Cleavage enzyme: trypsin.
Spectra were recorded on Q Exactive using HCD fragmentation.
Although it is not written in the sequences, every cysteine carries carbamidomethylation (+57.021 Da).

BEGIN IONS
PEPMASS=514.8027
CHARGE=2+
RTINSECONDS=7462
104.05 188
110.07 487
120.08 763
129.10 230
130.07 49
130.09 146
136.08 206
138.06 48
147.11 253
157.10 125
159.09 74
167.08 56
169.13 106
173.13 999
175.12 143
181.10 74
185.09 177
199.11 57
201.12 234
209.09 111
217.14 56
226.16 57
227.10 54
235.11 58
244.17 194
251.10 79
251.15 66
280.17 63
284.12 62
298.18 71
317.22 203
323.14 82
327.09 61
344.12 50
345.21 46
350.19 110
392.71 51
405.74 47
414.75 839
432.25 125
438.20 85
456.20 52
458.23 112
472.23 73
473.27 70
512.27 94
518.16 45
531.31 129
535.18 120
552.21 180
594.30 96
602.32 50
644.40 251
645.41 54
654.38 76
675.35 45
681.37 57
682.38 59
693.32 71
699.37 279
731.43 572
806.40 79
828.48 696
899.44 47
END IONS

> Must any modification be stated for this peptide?
The answer is no.

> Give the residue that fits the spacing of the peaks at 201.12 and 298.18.
Gap of 97.06 observed, consistent with residue mass 97.05 for proline (P).

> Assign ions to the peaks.
a2 = 173.13, y8++ = 414.75, y8 = 828.48, y7 = 731.43, y1 = 147.11, y6 = 644.40, b2 = 201.12, y1-H2O = 129.10, y3 = 317.22, internal-PS = 185.09, y1-NH3 = 130.09, y5 = 531.31, internal-PS-CO = 157.10, y4 = 432.25, internal-PSLVD = 512.27, b3 = 298.18, b3-H2O = 280.17, internal-PS-H2O = 167.08, y8-H2O++ = 405.74

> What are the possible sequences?
SIPSLVDGLK
Probability correct: 99%